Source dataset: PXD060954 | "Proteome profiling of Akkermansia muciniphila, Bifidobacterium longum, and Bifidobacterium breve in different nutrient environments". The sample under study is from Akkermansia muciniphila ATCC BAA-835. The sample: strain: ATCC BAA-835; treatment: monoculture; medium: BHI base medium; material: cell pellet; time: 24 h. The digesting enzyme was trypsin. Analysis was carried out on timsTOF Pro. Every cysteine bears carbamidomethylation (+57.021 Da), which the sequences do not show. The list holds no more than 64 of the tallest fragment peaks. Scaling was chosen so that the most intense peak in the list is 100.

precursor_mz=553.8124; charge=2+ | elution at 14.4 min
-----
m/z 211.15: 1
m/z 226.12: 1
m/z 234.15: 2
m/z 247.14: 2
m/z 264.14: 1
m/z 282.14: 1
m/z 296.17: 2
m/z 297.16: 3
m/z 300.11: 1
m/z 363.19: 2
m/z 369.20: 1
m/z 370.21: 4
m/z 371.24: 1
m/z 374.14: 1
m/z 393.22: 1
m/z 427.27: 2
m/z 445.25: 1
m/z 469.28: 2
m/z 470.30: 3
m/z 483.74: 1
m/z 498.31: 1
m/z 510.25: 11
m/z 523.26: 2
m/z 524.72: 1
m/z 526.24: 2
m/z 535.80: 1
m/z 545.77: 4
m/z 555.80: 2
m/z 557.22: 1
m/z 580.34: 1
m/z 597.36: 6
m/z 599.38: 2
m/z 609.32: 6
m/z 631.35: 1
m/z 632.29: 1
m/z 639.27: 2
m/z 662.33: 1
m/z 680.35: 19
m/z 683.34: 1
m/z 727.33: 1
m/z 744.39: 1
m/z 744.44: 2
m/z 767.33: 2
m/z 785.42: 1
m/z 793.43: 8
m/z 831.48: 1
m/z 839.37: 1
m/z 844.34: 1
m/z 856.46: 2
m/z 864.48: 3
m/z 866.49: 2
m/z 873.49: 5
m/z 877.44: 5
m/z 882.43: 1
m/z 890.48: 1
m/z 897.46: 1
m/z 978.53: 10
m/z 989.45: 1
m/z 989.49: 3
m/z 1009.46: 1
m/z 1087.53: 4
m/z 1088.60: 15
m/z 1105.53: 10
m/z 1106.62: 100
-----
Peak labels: 234.15: y2 +SK; 363.19: y3 +E; 510.25: y4 +F; 609.32: y5 +V; 680.35: y6 +A; 793.43: y7 +L; 864.48: y8 +A; 978.53: y9 +N; 427.27: b4; 498.31: b5 +A; 744.44: b7 +VF; 873.49: b8 +E; 226.12: b2-17; 296.17: b3-18; 297.16: b3-17; 580.34: b6-17; 856.46: b8-17; 1106.62: p; 370.21: int. NALA
Sequence: KNALAVFESK - very high, 99%
Formula: C50H83N13O15
Theoretical neutral mass: 1105.6132 Da
Precursor mass error: -2.6 ppm
Bond coverage: 8 of 9
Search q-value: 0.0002